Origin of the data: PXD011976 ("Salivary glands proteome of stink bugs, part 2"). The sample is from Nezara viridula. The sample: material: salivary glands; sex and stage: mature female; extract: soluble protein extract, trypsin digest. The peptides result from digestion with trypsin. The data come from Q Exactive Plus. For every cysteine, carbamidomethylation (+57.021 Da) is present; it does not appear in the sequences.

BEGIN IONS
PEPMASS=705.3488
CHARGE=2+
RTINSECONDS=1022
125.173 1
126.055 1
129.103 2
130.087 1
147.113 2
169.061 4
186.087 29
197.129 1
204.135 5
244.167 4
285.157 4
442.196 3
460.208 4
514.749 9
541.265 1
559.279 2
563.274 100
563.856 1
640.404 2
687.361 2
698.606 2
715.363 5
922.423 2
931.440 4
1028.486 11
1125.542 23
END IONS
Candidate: ANVPPSEPVGEEGK
Confidence: 99%
Precursor mass error: -0.3 ppm
From protein: Hypoxia up-regulated protein 1 (NEZAVI_LOCUS3009, A0A9P0H3Q8)
Species: Nezara viridula
Measured neutral mass: 1408.683 Da
Residues the ladder does not order: A1-N2, S6-E7, P8-E12
Fragment matches: y1-H2O = 129.103, y1-NH3 = 130.087, y1 = 147.113, b2-NH3 = 169.061, b2 = 186.087, int(VP) = 197.129, y2 = 204.135, b3 = 285.157, y10^2 = 514.749, y11^2 = 563.274, y7 = 715.363, y9 = 931.440, y10 = 1028.486, y11 = 1125.542